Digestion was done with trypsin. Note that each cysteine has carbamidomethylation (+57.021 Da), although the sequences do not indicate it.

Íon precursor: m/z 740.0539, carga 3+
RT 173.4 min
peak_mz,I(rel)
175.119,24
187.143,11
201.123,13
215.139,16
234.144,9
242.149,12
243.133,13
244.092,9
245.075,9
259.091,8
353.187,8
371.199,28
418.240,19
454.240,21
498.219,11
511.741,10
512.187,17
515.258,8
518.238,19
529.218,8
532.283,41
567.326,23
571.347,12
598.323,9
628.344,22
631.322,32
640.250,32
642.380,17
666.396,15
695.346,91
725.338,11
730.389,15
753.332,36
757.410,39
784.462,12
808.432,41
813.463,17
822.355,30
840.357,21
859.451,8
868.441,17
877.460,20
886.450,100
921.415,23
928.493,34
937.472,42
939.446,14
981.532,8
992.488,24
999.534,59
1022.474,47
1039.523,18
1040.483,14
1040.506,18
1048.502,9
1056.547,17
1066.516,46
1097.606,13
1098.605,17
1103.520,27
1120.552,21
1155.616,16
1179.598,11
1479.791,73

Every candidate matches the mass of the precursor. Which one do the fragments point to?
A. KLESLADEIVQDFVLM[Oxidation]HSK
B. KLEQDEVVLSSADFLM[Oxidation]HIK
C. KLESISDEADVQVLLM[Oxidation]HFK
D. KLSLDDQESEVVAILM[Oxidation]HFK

Final answer: A, KLESLADEIVQDFVLM[Oxidation]HSK.

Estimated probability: 99%
Peaks accounted for: 234.144 y2 | 371.199 y3 | 518.238 y4 | 631.322 y5 | 730.389 y6 | 877.460 y7 | 992.488 y8 | 1120.552 y9 | 571.347 b5 | 642.380 b6 | 757.410 b7 | 886.450 b8 | 999.534 b9 | 1098.605 b10 | 454.240 y4-CH4SO | 567.326 y5-CH4SO | 666.396 y6-CH4SO | 813.463 y7-CH4SO | 859.451 y7-H2O | 928.493 y8-CH4SO | 1056.547 y9-CH4SO | 1103.520 y9-NH3 | 1155.616 y10-CH4SO | 868.441 b8-H2O | 981.532 b9-H2O